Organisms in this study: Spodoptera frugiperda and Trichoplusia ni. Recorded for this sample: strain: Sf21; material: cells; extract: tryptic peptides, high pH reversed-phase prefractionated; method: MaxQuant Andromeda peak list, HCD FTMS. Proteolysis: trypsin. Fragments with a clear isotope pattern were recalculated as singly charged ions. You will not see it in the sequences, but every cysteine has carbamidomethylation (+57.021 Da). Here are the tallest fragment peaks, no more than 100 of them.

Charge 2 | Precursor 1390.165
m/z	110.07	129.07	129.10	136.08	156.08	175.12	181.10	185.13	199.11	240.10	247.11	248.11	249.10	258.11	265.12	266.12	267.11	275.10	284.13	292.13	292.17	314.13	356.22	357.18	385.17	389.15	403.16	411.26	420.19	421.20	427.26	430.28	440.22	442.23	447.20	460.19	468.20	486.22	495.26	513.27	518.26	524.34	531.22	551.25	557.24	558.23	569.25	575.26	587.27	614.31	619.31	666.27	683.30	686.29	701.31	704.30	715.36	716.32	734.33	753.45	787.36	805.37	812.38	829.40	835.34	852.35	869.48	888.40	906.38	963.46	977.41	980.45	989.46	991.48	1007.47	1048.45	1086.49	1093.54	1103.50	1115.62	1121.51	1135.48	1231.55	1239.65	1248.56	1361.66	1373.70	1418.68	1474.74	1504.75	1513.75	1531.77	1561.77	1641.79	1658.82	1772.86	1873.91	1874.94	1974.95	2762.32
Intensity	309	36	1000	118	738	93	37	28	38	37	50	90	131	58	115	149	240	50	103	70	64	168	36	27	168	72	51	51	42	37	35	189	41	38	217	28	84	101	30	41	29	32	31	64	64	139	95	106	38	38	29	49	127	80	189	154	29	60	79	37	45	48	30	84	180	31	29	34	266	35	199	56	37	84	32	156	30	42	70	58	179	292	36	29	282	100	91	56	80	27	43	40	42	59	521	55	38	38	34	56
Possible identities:
#1 EYKPTDATTNPSLILSAAAMEQYQH (prob. 0.99)
Monoisotopic mass: 2778.3171 Da
Explained intensity: 67%
Cleavages seen: 22 of 24
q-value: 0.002
Residues whose order the peaks leave open: E1-K3
Ions assigned: [(110.07, "immonium H"), (136.08, "immonium Y"), (156.08, "y1"), (181.10, "int. PT-H2O"), (199.11, "int. PT"), (240.10, "int. EQ-H2O"), (258.11, "int. EQ"), (265.12, "a2"), (266.12, "y2-H2O"), (267.11, "y2-NH3"), (275.10, "b2-H2O"), (284.13, "y2"), (292.13, "int. QY"), (292.17, "int. YK"), (314.13, "int. PTD"), (385.17, "int. PTDA"), (389.15, "int. MEQ"), (403.16, "int. AAME"), (411.26, "int. PSLI"), (420.19, "int. QYQ"), (421.20, "b3"), (442.23, "int. KPTD"), (447.20, "y3"), (460.19, "int. AMEQ"), (486.22, "int. PTDAT"), (518.26, "b4"), (524.34, "int. PSLIL"), (557.24, "y4-H2O"), (558.23, "y4-NH3"), (575.26, "y4"), (587.27, "int. PTDATT"), (619.31, "b5"), (686.29, "y5-H2O"), (704.30, "y5"), (716.32, "b6-H2O"), (734.33, "b6"), (787.36, "b7-H2O"), (805.37, "b7"), (835.34, "y6"), (888.40, "b8-H2O"), (906.38, "y7"), (977.41, "y8"), (989.46, "b9-H2O"), (1007.47, "b9"), (1048.45, "y9"), (1103.50, "b10-H2O"), (1121.51, "b10"), (1135.48, "y10"), (1248.56, "y11"), (1361.66, "y12"), (1418.68, "b13"), (1474.74, "y13"), (1513.75, "b14-H2O"), (1561.77, "y14"), (1641.79, "y15-NH3"), (1658.82, "y15"), (1772.86, "y16"), (1873.91, "y17"), (1974.95, "y18")]